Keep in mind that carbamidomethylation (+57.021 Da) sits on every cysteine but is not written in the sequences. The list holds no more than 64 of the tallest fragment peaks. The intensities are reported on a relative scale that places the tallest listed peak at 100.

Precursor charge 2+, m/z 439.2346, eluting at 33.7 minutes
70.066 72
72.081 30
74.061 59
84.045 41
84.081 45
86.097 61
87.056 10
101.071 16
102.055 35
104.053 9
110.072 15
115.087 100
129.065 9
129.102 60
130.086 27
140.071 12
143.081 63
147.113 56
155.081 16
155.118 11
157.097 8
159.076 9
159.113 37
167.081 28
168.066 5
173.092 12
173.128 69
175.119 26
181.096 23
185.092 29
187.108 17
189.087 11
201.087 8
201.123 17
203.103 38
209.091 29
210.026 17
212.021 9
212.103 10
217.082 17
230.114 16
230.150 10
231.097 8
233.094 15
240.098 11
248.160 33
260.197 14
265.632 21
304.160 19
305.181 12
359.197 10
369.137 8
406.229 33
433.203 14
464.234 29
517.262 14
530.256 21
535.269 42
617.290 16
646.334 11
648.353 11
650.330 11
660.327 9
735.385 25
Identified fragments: [(147.11, "y1"), (248.16, "y2"), (305.18, "y3"), (406.23, "y4"), (535.27, "y5"), (648.35, "y6"), (735.39, "y7"), (143.08, "b2"), (230.11, "b3"), (129.10, "y1-18"), (130.09, "y1-17"), (230.15, "y2-18"), (517.26, "y5-18"), (359.20, "y7-18^2+"), (212.10, "b3-18"), (115.09, "a2"), (74.06, "imm(T)"), (84.05, "imm(E-18)"), (84.08, "imm(K-17)"), (86.10, "imm(L/I)"), (102.06, "imm(E)")]
Proposed peptides:
  AASIETGTK, probability 99%
PTMs: none; Formula: C36H64N10O15; Calculated monoisotopic mass: 876.4553 Da; Precursor error: -0.7 ppm; Explained intensity: 48%; Residues the ladder does not order: none

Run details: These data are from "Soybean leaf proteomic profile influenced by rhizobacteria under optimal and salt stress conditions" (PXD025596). The origin of the sample is Glycine max. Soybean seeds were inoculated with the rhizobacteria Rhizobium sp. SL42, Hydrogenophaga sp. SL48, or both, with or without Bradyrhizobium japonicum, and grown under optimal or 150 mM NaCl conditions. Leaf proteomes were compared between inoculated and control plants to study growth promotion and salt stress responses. Sample details: material: leaf; setting: growth chamber, vermiculite; time: 28 days after planting. Cleavage enzyme: trypsin. Spectra were acquired on Q Exactive HF.